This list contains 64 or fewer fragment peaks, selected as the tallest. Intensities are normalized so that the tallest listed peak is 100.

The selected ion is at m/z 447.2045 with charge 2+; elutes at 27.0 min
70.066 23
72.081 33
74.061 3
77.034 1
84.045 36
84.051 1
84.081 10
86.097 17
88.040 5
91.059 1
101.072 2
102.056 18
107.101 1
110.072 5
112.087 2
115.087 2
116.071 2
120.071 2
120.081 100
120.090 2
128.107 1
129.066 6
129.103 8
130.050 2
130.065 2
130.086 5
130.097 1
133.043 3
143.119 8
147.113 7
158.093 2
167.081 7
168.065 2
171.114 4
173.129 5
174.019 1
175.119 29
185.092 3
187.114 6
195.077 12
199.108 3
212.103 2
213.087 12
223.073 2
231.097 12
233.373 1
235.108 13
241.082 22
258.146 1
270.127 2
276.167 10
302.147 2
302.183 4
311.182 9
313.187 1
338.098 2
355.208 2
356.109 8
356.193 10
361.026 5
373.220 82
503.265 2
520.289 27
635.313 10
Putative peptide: EEDFPTR
ID confidence: 98%
Calculated mass: 892.3927 Da
Precursor mass error: +2.0 ppm
Cleavages seen: 5 of 6
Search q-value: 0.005
Measured neutral mass: 892.394 Da
Order not shown by the fragments: none
Fragment assignments:
- imm. F, 120.08
- y3, 373.22
- imm. E-H2O, 84.05
- y1, 175.12
- y4, 520.29
- imm. P, 70.07
- b2-H2O, 241.08
- a1, 102.06
- a2, 231.10
- y3-NH3, 356.19
- y2, 276.17
- y5, 635.31
- b3-H2O, 356.11
- imm. D, 88.04
- int(PT-CO), 171.11
- imm. T, 74.06
- int(PT), 199.11
- y3-H2O, 355.21
- y1-NH3, 158.09
- y4-NH3, 503.27
- imm. R-NH3, 112.09

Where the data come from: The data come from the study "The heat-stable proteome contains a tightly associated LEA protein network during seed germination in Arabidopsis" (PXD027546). Origin (species): Arabidopsis thaliana. Conditions of this sample: strain: Col-0; genotype: wild type; extract: heat-stable protein fraction. The peptides come from proteins digested with trypsin. Instrument used: Q Exactive HF. Fragmentation used: HCD.